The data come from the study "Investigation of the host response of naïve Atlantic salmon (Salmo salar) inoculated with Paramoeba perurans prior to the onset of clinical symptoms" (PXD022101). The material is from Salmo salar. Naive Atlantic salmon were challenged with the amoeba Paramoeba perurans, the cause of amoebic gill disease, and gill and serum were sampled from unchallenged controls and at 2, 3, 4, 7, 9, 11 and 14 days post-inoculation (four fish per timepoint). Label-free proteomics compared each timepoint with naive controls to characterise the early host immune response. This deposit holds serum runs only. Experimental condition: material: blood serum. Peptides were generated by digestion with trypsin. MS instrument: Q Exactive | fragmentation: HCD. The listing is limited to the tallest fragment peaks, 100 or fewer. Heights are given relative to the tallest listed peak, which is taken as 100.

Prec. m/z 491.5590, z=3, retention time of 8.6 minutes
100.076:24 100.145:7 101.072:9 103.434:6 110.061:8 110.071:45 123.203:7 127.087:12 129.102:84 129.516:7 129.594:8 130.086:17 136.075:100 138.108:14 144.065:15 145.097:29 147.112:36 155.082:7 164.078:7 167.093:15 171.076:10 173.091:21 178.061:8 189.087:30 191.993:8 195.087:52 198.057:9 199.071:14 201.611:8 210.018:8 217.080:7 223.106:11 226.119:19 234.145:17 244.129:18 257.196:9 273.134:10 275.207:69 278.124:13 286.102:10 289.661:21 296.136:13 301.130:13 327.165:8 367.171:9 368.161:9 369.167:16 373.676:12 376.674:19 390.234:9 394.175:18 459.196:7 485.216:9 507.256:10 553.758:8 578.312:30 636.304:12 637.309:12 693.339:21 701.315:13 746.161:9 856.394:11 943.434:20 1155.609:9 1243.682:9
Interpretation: ATGHYSYDSTDKK, probability 99%
Modifications: none
Calculated mass: 1471.6579 Da
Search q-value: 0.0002
Order not fixed by the main ion series: G3-H4, S9-T10
Fragment matches: 147.112: y1, 275.207: y2, 138.108: y2++, 390.234: y3, 578.312: y5, 289.661: y5++, 693.339: y6, 856.394: y7, 943.434: y8, 701.315: y12++, 173.091: b2, 367.171: b4, 129.102: y1-H2O, 130.086: y1-NH3, 257.196: y2-H2O, 129.594: y2-NH3++, 155.082: b2-H2O, 145.097: a2, 167.093: int. GH-CO, 171.076: int. ST-H2O, 189.087: int. ST, 195.087: int. GH, 199.071: int. TD-H2O, 217.080: int. TD, 244.129: int. DK, 273.134: int. HY-CO, 278.124: int. TGH-H2O, 296.136: int. TGH, 301.130: int. HY, 459.196: int. TGHY, 110.071: immonium H, 136.075: immonium Y